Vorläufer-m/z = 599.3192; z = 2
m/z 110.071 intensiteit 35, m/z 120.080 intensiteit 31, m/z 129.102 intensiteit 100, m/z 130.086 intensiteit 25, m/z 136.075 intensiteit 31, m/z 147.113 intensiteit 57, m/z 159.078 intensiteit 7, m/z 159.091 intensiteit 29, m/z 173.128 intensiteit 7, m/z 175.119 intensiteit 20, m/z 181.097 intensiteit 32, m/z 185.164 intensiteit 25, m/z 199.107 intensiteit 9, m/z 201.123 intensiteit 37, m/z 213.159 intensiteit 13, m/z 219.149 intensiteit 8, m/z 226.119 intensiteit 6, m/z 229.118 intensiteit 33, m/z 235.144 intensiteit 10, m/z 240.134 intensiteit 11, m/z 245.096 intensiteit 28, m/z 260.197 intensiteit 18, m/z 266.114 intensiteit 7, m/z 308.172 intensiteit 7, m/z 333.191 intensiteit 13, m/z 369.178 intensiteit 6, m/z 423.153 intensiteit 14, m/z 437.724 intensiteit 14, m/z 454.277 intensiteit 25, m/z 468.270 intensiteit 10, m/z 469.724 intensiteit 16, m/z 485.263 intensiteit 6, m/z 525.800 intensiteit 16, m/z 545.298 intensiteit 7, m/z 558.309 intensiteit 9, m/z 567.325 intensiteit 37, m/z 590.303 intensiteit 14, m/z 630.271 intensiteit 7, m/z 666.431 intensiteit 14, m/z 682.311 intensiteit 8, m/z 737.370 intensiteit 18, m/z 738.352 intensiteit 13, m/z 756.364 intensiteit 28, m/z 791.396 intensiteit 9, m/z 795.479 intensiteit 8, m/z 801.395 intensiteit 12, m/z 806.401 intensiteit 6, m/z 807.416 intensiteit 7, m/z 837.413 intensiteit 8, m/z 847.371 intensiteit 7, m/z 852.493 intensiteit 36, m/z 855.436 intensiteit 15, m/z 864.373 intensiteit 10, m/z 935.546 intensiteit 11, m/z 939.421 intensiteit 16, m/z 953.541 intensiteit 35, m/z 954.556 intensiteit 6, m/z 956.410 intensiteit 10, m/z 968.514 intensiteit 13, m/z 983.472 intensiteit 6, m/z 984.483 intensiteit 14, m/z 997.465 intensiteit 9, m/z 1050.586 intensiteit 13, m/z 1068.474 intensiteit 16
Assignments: 147.113: y1 +K; 260.197: y2 +I; 454.277: y4 +GH; 666.431: y6 +VL; 795.479: y7 +E; 852.493: y8 +G; 953.541: y9 +T; 1050.586: y10 +P; 525.800: y10 2+; 245.096: b2 +M[Oxidation]P; 469.724: b9 2+; 129.102: y1-H2O; 130.086: y1-NH3; 468.270: y9-H2O 2+; 181.097: b2-CH4SO; 308.172: int. LGH; 110.071: Imm-H
Call: M[Oxidation]PTGEVLGHIK (confidence 0.99)
Modifications: oxidation on M1 | Calculated mass: 1196.6223 Da | Mass error: +1.3 ppm | Intensity explained: 42% | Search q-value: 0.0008 | Order not shown by the fragments: V6-L7, G8-H9

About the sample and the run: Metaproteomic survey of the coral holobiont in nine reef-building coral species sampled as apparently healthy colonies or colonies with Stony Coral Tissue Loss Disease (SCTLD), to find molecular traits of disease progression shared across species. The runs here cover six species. Coral skeleton with tissue was lysed in 5% SDS by brushing and tip sonication, then reduced (DTT), alkylated (CAA) and trypsin-digested on micro S-traps; label-free bottom-up LC-MS/MS on an Orbitrap Fusion Lumos. Experimental condition: organism: Meandrina meandrites; material: coral nubbin (tissue with skeleton). The proteins were cleaved with trypsin. The data come from Orbitrap Fusion Lumos.